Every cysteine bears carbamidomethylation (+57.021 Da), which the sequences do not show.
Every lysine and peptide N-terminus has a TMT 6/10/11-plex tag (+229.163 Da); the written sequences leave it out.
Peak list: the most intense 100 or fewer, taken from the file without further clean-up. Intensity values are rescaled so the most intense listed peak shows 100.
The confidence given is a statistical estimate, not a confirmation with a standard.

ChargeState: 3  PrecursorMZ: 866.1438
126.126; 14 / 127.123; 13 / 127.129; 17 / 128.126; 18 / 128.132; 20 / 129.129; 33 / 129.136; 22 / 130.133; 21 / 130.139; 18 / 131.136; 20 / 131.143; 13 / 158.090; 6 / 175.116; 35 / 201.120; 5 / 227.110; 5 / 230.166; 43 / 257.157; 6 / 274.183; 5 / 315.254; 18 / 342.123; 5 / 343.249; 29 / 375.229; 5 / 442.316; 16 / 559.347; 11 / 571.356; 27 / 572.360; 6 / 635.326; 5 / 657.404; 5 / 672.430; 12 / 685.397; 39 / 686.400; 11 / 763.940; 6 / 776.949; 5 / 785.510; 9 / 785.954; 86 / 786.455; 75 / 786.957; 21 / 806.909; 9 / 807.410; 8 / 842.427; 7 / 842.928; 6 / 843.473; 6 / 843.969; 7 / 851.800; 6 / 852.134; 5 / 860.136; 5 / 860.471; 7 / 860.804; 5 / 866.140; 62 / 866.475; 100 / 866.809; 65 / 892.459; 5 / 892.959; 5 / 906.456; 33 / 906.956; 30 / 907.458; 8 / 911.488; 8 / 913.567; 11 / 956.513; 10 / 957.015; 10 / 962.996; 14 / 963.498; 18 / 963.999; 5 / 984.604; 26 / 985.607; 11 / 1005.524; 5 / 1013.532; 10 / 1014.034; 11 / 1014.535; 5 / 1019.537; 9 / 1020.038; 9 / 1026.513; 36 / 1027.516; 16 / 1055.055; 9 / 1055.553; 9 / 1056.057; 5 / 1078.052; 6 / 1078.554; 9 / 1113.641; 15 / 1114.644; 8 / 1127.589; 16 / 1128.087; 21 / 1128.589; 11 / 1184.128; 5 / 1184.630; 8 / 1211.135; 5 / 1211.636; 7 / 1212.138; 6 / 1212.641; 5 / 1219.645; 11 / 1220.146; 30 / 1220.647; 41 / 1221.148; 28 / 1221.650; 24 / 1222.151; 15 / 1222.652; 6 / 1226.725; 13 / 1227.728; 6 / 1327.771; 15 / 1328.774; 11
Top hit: IVENPEDSRTLEAQIIALTVR 99%
Mods: only the fixed ones; Chemical formula: C110[13C]4H195N30[15N]O37; Calculated mass: 2595.4435 Da; Share of listed intensity explained: 86%; Cleavages seen: 18 of 20; Species: Mus musculus; Residues the ladder does not order: P5-E6, S8-R9
Labelled peaks: 866.475 is precursor^3+ isotope, 785.954 is y14^2+, 786.455 is y14^2+ isotope, 866.809 is precursor^3+ 2nd isotope, 866.140 is precursor^3+, 230.166 is tag ion, 685.397 is b4, 1026.513 is b7, 175.116 is y1, 129.129 is tag reporter, 906.456 is b14^2+, 906.956 is b14^2+ isotope, 343.249 is b1, 571.356 is b3, 984.604 is y9, 129.136 is tag reporter, 1128.087 is y20^2+ isotope, 130.133 is tag reporter, 786.957 is y14^2+ 2nd isotope, 128.132 is tag reporter, 131.136 is tag reporter, 130.139 is tag reporter, 315.254 is a1, 963.498 is b15^2+ isotope, 128.126 is tag reporter, 127.129 is tag reporter, 1027.516 is b7 isotope, 1127.589 is y20^2+, 442.316 is b2, 1113.641 is y10, 1327.771 is y12, 126.126 is tag reporter, 962.996 is b15^2+, 127.123 is tag reporter, 131.143 is tag reporter, 1226.725 is y11, 672.430 is y6, 686.400 is b4 isotope, 985.607 is y9 isotope, 1014.034 is y18^2+ isotope, 1128.589 is y20^2+ 2nd isotope, 1328.774 is y12 isotope, 559.347 is y5, 913.567 is y8, 1013.532 is y18^2+, 957.015 is y17^2+ isotope, 956.513 is y17^2+, 1055.553 is b17^2+ isotope, 1078.554 is y19^2+ isotope, 1019.537 is b16^2+, 1020.038 is b16^2+ isotope, 806.909 is b12^2+, 1055.055 is b17^2+, 785.510 is y7, 907.458 is b14^2+ 2nd isotope, 911.488 is b6, 807.410 is b12^2+ isotope, 1114.644 is y10 isotope, 842.427 is b13^2+, 860.471 is precursor-H2O^3+ isotope, 843.969 is y15^2+ isotope, 843.473 is y15^2+, 1227.728 is y11 isotope, 842.928 is b13^2+ isotope, 1078.052 is y19^2+, 158.090 is y1-NH3, 572.360 is b3 isotope, 257.157 is y2-NH3, 657.404 is a4, 963.999 is b15^2+ 2nd isotope, 342.123 is int(PED), 860.804 is precursor-H2O^3+ 2nd isotope, 635.326 is b9^2+, 1014.535 is y18^2+ 2nd isotope, 375.229 is y3, 776.949 is y14-H2O^2+, 274.183 is y2, 860.136 is precursor-H2O^3+, 1056.057 is b17^2+ 2nd isotope, 201.120 is int(TV)

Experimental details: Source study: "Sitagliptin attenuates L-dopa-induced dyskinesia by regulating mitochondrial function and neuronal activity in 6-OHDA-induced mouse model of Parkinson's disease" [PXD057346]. The sample was prepared from Mus musculus. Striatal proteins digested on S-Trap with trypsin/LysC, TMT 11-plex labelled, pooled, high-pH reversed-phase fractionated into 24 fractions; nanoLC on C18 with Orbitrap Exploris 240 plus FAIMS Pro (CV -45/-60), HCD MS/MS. The sample: run type: fraction series; material: striatum; mixed conditions: vehicle + L-dopa and sitagliptin + L-dopa; fraction: fraction 01. Protein digestion was performed with trypsin. Run on Orbitrap Exploris 240, fragmented with HCD.